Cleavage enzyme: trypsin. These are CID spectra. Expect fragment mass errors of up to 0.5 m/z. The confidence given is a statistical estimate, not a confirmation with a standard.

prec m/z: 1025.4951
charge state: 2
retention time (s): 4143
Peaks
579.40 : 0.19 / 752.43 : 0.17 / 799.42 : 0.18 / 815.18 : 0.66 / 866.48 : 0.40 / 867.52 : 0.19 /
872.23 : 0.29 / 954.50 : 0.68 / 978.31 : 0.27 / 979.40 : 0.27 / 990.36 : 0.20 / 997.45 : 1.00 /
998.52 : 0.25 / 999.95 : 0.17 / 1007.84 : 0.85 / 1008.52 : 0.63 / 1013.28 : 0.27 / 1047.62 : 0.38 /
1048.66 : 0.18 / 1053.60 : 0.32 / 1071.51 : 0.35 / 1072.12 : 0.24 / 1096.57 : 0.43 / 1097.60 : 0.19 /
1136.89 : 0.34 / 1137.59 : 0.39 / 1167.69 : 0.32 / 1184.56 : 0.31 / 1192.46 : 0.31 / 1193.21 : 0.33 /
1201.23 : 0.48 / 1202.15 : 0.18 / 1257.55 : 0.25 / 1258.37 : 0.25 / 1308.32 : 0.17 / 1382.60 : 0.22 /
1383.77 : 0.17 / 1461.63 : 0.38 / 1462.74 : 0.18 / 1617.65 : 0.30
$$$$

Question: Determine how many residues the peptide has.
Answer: The peptide has 19 residues.

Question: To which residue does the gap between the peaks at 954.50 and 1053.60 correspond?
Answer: Subtraction gives 99.10, which matches the residue mass of valine (V) (99.07).

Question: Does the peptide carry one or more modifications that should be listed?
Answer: Yes, it has cyclisation to pyroglutamate on the N-terminus.

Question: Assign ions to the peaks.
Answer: 752.43 (y7); 799.42 (y15^2+); 866.48 (y8); 867.52 (y8 isotope); 954.50 (b9); 997.45 (y9); 998.52 (y9 isotope); 1053.60 (b10); 1096.57 (y10); 1097.60 (y10 isotope); 1167.69 (y11); 1184.56 (b11); 1382.60 (y13); 1383.77 (y13 isotope); 1461.63 (b13); 1462.74 (b13 isotope); 1617.65 (b15)

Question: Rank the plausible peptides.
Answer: [Gln->pyro-Glu]-QIDITNSQAVMNYGVGTQK
Probability correct: 99%
Not ruled out: none close